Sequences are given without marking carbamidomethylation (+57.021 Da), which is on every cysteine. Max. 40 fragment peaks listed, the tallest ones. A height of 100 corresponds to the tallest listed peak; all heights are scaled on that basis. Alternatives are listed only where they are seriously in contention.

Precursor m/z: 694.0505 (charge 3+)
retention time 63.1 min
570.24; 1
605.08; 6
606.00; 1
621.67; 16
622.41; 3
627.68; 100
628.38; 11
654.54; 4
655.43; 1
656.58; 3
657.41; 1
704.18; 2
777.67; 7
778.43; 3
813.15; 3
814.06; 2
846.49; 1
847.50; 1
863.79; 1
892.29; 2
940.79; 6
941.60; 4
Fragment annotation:
| m/z | ion |
|---|---|
| 605.08 | y12 2+ |
| 654.54 | y13 2+ |
| 704.18 | y14 2+ |
| 777.67 | y15 2+ |
| 813.15 | y16 2+ |
| 940.79 | y19 2+ |
| 627.68 | y19 3+ |
| 621.67 | y19-H2O 3+ or y19-NH3 3+ |
Best hit: LSPGTAFVVPAGHPFVAVASR
P(correct): 90%
Alternatives: none found
Precursor error: +1.5 ppm
Intensity explained: 80%

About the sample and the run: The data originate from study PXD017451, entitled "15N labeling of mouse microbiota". Conditions of this sample: organism: Mus musculus gut microbiota; material: stool; treatment: 15N-labelled diet; mixture: labelled sample plus unlabelled day 0 reference. Proteolysis was carried out with trypsin. Mass spectrometer LTQ Orbitrap Elite, fragmentation CID. The fragment scans are low resolution (about ±0.5 m/z).